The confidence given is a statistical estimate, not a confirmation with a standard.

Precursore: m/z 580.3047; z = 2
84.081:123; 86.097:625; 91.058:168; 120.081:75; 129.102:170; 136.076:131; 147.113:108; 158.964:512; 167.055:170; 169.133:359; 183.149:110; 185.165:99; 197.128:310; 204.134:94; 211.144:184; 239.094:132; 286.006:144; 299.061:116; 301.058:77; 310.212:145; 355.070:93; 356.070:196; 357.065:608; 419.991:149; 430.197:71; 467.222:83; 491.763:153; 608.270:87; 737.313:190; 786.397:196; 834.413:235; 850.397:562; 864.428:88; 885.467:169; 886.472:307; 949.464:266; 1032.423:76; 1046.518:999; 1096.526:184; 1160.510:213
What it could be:
#1 IPVLEM[Oxidation]QEGK	99%
Chemical formula: C50H86N12O17S
Calculated mass: 1158.5955 Da
Bonds covered: 7 of 9
Source protein: Exosome complex component Rrp42 (ecx2, A0A060HBQ2)
Location: 170-179
Stretches of unproven order: M6-E8
What each peak is:
m/z 147.113: y1
m/z 204.134: y2
m/z 608.270: y5
m/z 737.313: y6
m/z 850.397: y7
m/z 949.464: y8
m/z 1046.518: y9
m/z 211.144: b2
m/z 310.212: b3
m/z 129.102: y1-H2O
m/z 786.397: y7-CH4SO
m/z 885.467: y8-CH4SO
m/z 183.149: a2
m/z 84.081: immonium K-NH3
m/z 86.097: immonium L/I

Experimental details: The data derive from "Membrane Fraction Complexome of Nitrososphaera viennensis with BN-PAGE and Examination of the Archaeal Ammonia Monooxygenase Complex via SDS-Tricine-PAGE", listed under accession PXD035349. Material from Nitrososphaera viennensis EN76 was analysed. Digestion was done with trypsin. The mass spectrometer was Q Exactive HF. Charge deconvolution was applied to those fragments whose charge was readable.